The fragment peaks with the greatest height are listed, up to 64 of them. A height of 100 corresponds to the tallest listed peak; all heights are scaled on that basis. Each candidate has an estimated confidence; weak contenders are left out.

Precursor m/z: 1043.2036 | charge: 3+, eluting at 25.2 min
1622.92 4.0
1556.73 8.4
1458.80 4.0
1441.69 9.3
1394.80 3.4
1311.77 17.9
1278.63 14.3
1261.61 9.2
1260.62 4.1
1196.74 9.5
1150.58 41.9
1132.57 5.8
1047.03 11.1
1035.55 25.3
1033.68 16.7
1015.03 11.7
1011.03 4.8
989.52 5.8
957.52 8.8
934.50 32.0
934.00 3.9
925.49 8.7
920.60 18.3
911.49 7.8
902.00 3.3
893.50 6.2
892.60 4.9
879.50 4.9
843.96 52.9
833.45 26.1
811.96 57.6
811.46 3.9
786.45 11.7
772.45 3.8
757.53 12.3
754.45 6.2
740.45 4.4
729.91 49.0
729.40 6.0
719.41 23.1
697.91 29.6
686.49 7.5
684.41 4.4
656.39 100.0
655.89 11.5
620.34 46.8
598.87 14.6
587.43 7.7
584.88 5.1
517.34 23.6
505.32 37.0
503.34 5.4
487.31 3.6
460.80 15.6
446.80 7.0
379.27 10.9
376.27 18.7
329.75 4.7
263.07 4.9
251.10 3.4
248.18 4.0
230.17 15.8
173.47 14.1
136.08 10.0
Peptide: [TMT6plex]-K[TMT6plex]VAYLYDM[Oxidation]IDYQDTTNVDEK[TMT6plex]
Assignment confidence: 99%
Formula: C131[13C]12H222N27[15N]3O45S; Precursor error: -4.8 ppm; Share of listed intensity explained: 77%; Cleavages seen: 19 of 19; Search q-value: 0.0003; Protein: Putative mitochondrial peroxiredoxin prx1 protein (CTHT_0047710, G0SAT5); Location: 110-129; Order taken from the database: none
Fragment assignments: imm Y (136.08) | whole tag (230.17) | int DM[Oxidation] (263.07) | y1 (376.27) | b3^2 (379.27) | b4^2 (460.80) | y2-H2O (487.31) | y2 (505.32) | b5^2 (517.34) | b1 (587.43) | b6^2 (598.87) | y3 (620.34) | b7^2 (656.39) | b2 (686.49) | y4 (719.41) | b8^2 (729.91) | b3 (757.53) | b9^2 (786.45) | y5 (833.45) | b10^2 (843.96) | a4 (892.60) | b4 (920.60) | b11^2 (925.49) | y6 (934.50) | b12^2 (989.52) | b5 (1033.68) | y7 (1035.55) | b13^2 (1047.03) | y8-H2O (1132.57) | y8 (1150.58) | b6 (1196.74) | y9-H2O (1260.62) | y9-NH3 (1261.61) | y9 (1278.63) | b7 (1311.77) | b8-CH4SO (1394.80) | y10 (1441.69) | b8 (1458.80) | y11 (1556.73) | b10-CH4SO (1622.92)

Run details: The sample was prepared from Thermochaetoides thermophila. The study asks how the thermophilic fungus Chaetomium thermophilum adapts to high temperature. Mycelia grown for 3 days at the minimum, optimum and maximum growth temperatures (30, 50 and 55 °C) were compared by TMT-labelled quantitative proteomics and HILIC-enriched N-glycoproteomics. Sample conditions: strain: CGMCC 3.17990; material: mycelium; medium: CCM medium; time: 3 days growth; temperature: 30, 50 and 55 °C mixed in one TMT set; fraction: 13. For digestion, trypsin was used. MS2 spectra: HCD, acquired on Q Exactive Plus.